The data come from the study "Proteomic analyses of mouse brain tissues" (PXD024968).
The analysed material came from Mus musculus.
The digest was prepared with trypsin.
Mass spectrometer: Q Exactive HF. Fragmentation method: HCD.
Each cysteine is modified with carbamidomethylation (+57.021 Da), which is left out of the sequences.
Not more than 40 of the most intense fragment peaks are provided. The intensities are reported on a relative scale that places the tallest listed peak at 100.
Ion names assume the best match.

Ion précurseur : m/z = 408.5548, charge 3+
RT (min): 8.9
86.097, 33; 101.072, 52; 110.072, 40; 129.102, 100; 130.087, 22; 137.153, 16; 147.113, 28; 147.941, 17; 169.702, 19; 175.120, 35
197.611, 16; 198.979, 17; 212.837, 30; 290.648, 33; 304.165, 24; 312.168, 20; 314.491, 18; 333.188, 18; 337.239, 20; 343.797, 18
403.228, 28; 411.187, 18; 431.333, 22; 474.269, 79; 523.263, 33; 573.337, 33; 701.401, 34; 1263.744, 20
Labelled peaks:
175.120: y1
304.165: y2
403.228: y3
474.269: y4
573.337: y5
701.401: y7
523.263: b5
290.648: b6²⁺
101.072: a2
110.072: immonium H
Rank 1: GAKEHGAVAVER [almost certain, 99%]
Modifications: none | Elemental formula: C51H86N18O17 | Calculated mass: 1222.6418 Da | Bond coverage: 7 of 11 | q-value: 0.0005 | Taxon: Mus musculus | Measured neutral mass: 1222.643 Da